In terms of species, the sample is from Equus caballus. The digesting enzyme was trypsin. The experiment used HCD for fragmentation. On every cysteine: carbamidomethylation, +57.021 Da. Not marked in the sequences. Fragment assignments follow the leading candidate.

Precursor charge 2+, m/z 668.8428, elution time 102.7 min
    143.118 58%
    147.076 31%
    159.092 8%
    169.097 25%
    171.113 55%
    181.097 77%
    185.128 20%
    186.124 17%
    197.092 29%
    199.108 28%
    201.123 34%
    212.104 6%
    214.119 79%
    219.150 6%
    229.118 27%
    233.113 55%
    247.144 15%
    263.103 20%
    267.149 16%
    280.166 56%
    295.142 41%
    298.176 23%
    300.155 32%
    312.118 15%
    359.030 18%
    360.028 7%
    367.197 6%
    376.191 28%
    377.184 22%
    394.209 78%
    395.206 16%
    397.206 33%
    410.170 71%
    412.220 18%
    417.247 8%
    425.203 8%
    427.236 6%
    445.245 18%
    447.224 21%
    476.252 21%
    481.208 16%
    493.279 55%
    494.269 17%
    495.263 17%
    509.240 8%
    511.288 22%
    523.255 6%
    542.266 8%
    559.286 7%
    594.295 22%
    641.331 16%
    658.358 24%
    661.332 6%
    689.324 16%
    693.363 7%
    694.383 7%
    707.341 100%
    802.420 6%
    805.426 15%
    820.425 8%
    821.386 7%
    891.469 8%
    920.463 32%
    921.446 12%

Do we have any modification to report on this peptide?
No modification to report.

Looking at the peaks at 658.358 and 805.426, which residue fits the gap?
The spacing of 147.068 matches phenylalanine (F), whose residue mass is 147.068.

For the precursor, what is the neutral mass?
Applying (m/z − 1.00728) × 2 yields 1335.671 Da.

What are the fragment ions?
y2 233.113, b2 214.119, b4 412.220, b5 511.288, b6 658.358, b7 805.426, b2-NH3 197.092, b4-H2O 394.209, b5-H2O 493.279, b6-NH3 641.331, a2 186.124, PTV-H2O internal 280.166, PTV internal 298.176, DIA internal 300.155, FFD internal 410.170, PTVF internal 445.245, FDIA internal 447.224, TVFF internal 495.263, VFFD internal 509.240, FFDI internal 523.255, PTVFFD internal 707.341

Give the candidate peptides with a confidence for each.
VNPTVFFDIAVD, probability 99%

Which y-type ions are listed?
y2.

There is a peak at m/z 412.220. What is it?
For m/z 412.220, the assignment is b4: the first 4 residues (VNPT), charge 1+.

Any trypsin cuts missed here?
None were missed.